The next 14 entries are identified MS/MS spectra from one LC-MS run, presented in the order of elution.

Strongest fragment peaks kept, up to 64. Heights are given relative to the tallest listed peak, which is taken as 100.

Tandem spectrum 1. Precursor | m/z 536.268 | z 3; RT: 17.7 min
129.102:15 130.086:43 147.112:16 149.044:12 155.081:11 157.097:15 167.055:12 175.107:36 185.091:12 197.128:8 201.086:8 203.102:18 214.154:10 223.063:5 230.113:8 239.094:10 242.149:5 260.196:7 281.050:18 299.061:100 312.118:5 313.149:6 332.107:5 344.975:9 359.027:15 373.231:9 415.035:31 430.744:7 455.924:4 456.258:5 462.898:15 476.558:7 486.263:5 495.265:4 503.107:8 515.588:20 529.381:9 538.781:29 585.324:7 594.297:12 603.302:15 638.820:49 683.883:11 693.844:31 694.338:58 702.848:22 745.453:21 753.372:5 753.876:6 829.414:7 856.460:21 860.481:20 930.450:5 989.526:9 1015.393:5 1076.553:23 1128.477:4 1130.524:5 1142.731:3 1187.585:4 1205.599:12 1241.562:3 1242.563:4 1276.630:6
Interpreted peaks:
147.11: y1 +K
260.20: y2 +L
529.38: y4 +RL
745.45: y6 +SE
373.23: y6²⁺
860.48: y7 +D
430.74: y7²⁺
989.53: y8 +E
495.27: y8²⁺
1076.55: y9 +S
538.78: y9²⁺
1205.60: y10 +E
603.30: y10²⁺
1276.63: y11 +A
638.82: y11²⁺
702.85: y12²⁺ +Q
753.37: y13²⁺ +T
203.10: b2 +TT
129.10: y1-H2O
130.09: y1-NH3
486.26: y8-H2O²⁺
1187.59: y10-H2O
594.30: y10-H2O²⁺
693.84: y12-H2O²⁺
694.34: y12-NH3²⁺
185.09: b2-H2O
313.15: b3-H2O
175.11: a2
201.09: int AE
230.11: int TQ
332.11: int SED
753.88: y13²⁺+i
Rank 1: TTQAESEDSERLLK (99%)
Monoisotopic mass: 1605.7846 Da
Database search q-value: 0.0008
Order not fixed by the main ion series: S9-E10, R11-L12

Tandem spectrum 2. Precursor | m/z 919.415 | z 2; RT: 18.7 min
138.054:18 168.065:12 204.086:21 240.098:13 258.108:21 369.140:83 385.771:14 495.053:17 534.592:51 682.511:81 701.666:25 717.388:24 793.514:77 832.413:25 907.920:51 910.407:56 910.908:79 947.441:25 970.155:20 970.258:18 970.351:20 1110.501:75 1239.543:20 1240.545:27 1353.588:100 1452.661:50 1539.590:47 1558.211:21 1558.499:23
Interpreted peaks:
717.39: y6
832.41: y7 +D
947.44: y8 +D
1110.50: y9 +Y
1239.54: y10 +E
1353.59: y11 +N
1452.66: y12 +V
258.11: b2 +QE
240.10: b2-H2O
369.14: b3-NH3
910.41: p-H2O²⁺
910.91: p-H2O²⁺+i
1240.55: y10+i
Rank 1: QEQVNEYDDQETIAR (99%)
Monoisotopic mass: 1836.8126 Da
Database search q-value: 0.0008
Order not fixed by the main ion series: Q1-E2, Q10-R15

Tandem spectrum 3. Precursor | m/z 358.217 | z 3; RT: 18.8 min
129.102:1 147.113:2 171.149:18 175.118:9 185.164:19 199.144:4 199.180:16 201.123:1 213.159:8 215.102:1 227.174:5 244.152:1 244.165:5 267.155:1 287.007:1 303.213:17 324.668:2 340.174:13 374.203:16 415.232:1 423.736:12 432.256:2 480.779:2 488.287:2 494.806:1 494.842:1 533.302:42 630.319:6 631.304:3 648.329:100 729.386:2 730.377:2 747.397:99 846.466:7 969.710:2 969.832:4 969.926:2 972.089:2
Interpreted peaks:
175.12: y1 +R
303.21: y2 +K
432.26: y3 +E
533.30: y4 +T
267.16: y4²⁺
648.33: y5 +D
324.67: y5²⁺
747.40: y6 +V
374.20: y6²⁺
846.47: y7 +V
423.74: y7²⁺
227.17: b2 +IL
415.23: y3-NH3
630.32: y5-H2O
631.30: y5-NH3
729.39: y6-H2O
730.38: y6-NH3
199.18: a2
171.15: int VV-CO
185.16: int LV-CO
199.14: int VV
213.16: int LV
215.10: int VD
Rank 1: ILVVDTEKR (99%)
Monoisotopic mass: 1071.6288 Da
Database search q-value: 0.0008
Order not fixed by the main ion series: none

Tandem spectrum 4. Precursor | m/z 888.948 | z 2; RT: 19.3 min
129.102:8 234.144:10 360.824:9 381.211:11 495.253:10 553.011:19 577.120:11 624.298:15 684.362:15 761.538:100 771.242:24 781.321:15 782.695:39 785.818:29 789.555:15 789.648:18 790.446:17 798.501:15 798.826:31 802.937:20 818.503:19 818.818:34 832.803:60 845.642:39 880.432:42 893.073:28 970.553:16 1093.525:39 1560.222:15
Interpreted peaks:
234.14: y2 +SK
381.21: y3 +F
624.30: y5 +NE
1093.53: y9
684.36: b6
129.10: y1-H2O
880.43: p-NH3²⁺
Rank 1: LKDNNVQNVQNEFSK (90%)
Monoisotopic mass: 1775.8802 Da
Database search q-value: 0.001
Order not fixed by the main ion series: L1-V6, Q7-Q10, N11-E12, S14-K15

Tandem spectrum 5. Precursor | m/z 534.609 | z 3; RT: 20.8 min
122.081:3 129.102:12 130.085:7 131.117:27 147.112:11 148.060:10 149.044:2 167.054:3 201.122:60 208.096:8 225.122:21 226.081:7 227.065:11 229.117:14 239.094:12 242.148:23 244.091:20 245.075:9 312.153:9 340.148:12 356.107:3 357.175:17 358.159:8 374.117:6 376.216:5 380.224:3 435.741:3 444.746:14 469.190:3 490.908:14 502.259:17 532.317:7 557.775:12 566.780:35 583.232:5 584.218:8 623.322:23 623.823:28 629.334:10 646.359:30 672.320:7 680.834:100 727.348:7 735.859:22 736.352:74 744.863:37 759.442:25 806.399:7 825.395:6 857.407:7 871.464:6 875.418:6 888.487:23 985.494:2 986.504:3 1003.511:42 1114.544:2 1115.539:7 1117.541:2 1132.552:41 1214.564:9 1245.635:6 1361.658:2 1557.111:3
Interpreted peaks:
147.11: y1 +K
376.22: y3 +TQ
532.32: y4 +R
646.36: y5 +N
759.44: y6 +I
380.22: y6²⁺
888.49: y7 +E
444.75: y7²⁺
1003.51: y8 +D
502.26: y8²⁺
1132.55: y9 +E
566.78: y9²⁺
1245.64: y10 +I
623.32: y10²⁺
680.83: y11²⁺ +D
744.86: y12²⁺ +Q
242.15: b2 +IQ
357.18: b3 +D
129.10: y1-H2O
130.09: y1-NH3
629.33: y5-NH3
871.46: y7-NH3
435.74: y7-H2O²⁺
985.49: y8-H2O
1114.54: y9-H2O
557.78: y9-H2O²⁺
672.32: y11-NH3²⁺
735.86: y12-H2O²⁺
736.35: y12-NH3²⁺
225.12: b2-NH3
340.15: b3-NH3
201.12: int DI-CO
227.07: int ED-H2O
229.12: int DI
244.09: int QD
245.08: int ED
356.11: int EDE-H2O
358.16: int DIE
374.12: int EDE
623.82: y10²⁺+i
986.50: y8-H2O+i
Rank 1: IQDIEDEINRTQK (99%)
Monoisotopic mass: 1600.8057 Da
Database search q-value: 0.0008
Order not fixed by the main ion series: T11-Q12

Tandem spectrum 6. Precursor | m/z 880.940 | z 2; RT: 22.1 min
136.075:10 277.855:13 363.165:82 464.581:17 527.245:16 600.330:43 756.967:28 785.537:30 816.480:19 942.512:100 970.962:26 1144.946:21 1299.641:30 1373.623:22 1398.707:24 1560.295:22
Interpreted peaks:
600.33: y5
942.51: y7 +WR
1299.64: y10 +NQD
1398.71: y11 +V
363.17: b3 +YAQ
1373.62: b11
136.08: Y immonium
Rank 1: YAQVNQDWRPDIQK (90%)
Monoisotopic mass: 1759.8642 Da
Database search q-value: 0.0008
Order not fixed by the main ion series: Y1-Q3, N5-D7, W8-R9, P10-D11, I12-K14

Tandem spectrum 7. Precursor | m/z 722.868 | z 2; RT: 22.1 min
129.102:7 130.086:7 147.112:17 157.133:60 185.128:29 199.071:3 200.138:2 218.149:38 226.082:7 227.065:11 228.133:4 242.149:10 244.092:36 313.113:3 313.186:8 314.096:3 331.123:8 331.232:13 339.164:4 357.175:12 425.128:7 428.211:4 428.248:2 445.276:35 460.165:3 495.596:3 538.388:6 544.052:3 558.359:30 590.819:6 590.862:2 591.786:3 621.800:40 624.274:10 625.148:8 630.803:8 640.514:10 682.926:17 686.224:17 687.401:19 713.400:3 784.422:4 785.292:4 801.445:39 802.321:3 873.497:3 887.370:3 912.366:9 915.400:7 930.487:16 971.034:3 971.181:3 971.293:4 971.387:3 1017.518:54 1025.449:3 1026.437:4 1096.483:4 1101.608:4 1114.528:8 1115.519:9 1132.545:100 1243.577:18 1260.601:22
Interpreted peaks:
147.11: y1 +K
218.15: y2 +A
331.23: y3 +I
445.28: y4 +N
558.36: y5 +L
687.40: y6 +E
801.45: y7 +N
930.49: y8 +E
1017.52: y9 +S
1132.55: y10 +D
1260.60: y11 +Q
630.80: y11²⁺
185.13: b2 +AL
313.19: b3 +Q
428.21: b4 +D
887.37: b8
129.10: y1-H2O
130.09: y1-NH3
200.14: y2-H2O
428.25: y4-NH3
784.42: y7-NH3
1114.53: y10-H2O
1115.52: y10-NH3
1243.58: y11-NH3
621.80: y11-H2O²⁺
1096.48: b10-H2O
157.13: a2
228.13: int LN
242.15: int LQ
244.09: int QD
313.11: int QDS-H2O
331.12: int QDS
357.18: int LQD
460.17: int QDSE
Rank 1: ALQDSENELNIAK (99%)
Monoisotopic mass: 1443.7205 Da
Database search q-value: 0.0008
Order not fixed by the main ion series: A1-L2

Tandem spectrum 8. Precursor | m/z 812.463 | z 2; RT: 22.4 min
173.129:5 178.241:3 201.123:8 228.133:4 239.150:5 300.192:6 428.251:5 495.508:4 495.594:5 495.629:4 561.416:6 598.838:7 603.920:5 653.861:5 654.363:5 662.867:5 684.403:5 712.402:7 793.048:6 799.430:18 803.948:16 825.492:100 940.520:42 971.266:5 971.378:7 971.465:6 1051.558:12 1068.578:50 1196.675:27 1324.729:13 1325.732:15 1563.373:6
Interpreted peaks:
825.49: y7
940.52: y8 +D
1068.58: y9 +Q
1196.68: y10 +K
598.84: y10²⁺
1324.73: y11 +Q
662.87: y11²⁺
712.40: y12²⁺ +V
201.12: b2 +SL
300.19: b3 +V
428.25: b4 +Q
684.40: b6 +KQ
799.43: b7 +D
1051.56: y9-NH3
653.86: y11-H2O²⁺
173.13: a2
803.95: p-NH3²⁺
228.13: int VQ
654.36: y11-H2O²⁺+i
1325.73: y11+i
Rank 1: SLVQKQDPAQQILR (90%)
Monoisotopic mass: 1622.9104 Da
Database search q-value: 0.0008
Order not fixed by the main ion series: S1-L2, P8-R14

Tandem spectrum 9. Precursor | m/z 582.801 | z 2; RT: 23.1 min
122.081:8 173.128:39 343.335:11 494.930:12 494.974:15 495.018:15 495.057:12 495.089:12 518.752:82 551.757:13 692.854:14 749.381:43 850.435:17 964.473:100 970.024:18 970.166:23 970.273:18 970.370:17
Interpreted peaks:
749.38: y7
850.44: y8 +T
964.47: y9 +N
173.13: a2
Rank 1: SINTSIMEAAK (90%)
Monoisotopic mass: 1163.5856 Da
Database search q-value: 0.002
Order not fixed by the main ion series: S1-I2, S5-K11

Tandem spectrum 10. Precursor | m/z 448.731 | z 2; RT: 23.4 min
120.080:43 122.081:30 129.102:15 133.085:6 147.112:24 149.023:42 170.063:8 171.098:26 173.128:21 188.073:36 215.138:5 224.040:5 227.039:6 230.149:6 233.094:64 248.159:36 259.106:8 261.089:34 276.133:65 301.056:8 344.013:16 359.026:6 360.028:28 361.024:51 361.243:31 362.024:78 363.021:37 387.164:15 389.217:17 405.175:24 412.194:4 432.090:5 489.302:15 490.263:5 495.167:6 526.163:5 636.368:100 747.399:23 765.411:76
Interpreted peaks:
147.11: y1 +K
248.16: y2 +T
361.24: y3 +I
489.30: y4 +Q
636.37: y5 +F
765.41: y6 +E
261.09: b2 +ME
129.10: y1-H2O
230.15: y2-H2O
747.40: y6-H2O
233.09: a2
215.14: int IT
276.13: int FQ
387.16: int EFQ-H2O
389.22: int FQI
405.18: int EFQ
490.26: int FQIT
120.08: F immonium
Rank 1: MEFQITK (99%)
Monoisotopic mass: 895.4473 Da
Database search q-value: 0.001
Order not fixed by the main ion series: none

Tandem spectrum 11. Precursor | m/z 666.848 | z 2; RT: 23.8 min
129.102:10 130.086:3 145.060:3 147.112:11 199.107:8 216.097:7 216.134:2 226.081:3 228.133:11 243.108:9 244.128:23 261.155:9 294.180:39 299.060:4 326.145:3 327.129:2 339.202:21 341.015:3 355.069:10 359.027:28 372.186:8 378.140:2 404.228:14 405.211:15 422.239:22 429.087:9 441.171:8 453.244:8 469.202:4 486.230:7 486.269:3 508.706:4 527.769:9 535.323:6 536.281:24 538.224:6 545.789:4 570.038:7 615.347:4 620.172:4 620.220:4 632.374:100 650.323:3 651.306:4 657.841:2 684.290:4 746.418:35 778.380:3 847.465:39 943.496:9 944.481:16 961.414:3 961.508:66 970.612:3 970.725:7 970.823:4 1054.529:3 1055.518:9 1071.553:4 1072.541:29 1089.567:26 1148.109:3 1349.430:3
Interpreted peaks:
147.11: y1 +K
294.18: y2 +F
422.24: y3 +Q
535.32: y4 +L
632.37: y5 +P
746.42: y6 +N
847.47: y7 +T
961.51: y8 +N
1089.57: y9 +Q
145.06: b2 +SG
244.13: b3 +V
372.19: b4 +Q
486.23: b5 +N
129.10: y1-H2O
130.09: y1-NH3
404.23: y3-H2O
405.21: y3-NH3
615.35: y5-NH3
943.50: y8-H2O
944.48: y8-NH3
1071.55: y9-H2O
1072.54: y9-NH3
536.28: y9-H2O²⁺
469.20: b5-NH3
684.29: b7-NH3
216.13: a3
657.84: p-H2O²⁺
216.10: int NT
228.13: int VQ
243.11: int QN
339.20: int PLQ
453.24: int NPLQ
486.27: int PLQF
Rank 1: SGVQNTNPLQFK (99%)
Monoisotopic mass: 1331.6834 Da
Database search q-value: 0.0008
Order not fixed by the main ion series: S1-G2

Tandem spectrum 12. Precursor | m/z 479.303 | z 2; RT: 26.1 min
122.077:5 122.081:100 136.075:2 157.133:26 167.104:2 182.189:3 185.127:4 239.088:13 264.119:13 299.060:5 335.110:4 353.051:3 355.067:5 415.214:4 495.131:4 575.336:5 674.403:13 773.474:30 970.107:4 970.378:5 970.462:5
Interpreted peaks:
575.34: y5
674.40: y6 +V
773.47: y7 +V
185.13: b2 +AI
157.13: a2
Rank 1: AIVVDTVLK (90%)
Monoisotopic mass: 956.5906 Da
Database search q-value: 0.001
Order not fixed by the main ion series: A1-I2, D5-K9

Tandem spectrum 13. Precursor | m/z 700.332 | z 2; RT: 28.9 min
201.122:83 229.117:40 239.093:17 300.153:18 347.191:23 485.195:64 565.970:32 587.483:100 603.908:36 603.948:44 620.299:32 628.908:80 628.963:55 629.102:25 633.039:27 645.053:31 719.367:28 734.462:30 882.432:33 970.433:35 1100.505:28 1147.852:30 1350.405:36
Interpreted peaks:
347.19: y3 +AEK
620.30: y5 +SW
719.37: y6 +V
882.43: y7 +Y
1100.51: y9 +AM(ox)
229.12: b2 +DL
300.15: b3 +A
201.12: a2
Rank 1: DLAAM(ox)YVSWAEK (99%)
Monoisotopic mass: 1398.6490 Da
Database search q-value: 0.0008
Order not fixed by the main ion series: D1-L2, A4-M5, S8-W9, A10-K12

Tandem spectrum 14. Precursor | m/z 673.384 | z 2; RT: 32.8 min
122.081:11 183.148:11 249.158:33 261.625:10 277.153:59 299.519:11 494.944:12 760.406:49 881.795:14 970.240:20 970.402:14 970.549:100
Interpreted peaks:
760.41: y6
970.55: y8 +PL
277.15: b2 +IY
249.16: a2
Rank 1: IYVPLPNFVQR (90%)
Monoisotopic mass: 1344.7554 Da
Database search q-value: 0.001
Order not fixed by the main ion series: I1-Y2, P4-L5, P6-R11

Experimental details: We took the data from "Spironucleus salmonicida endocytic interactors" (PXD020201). Origin (species): Spironucleus salmonicida. Sample conditions: extract: native anti-HA co-immunoprecipitation eluate. Digestion protease: trypsin. Data were collected on Orbitrap Fusion Lumos.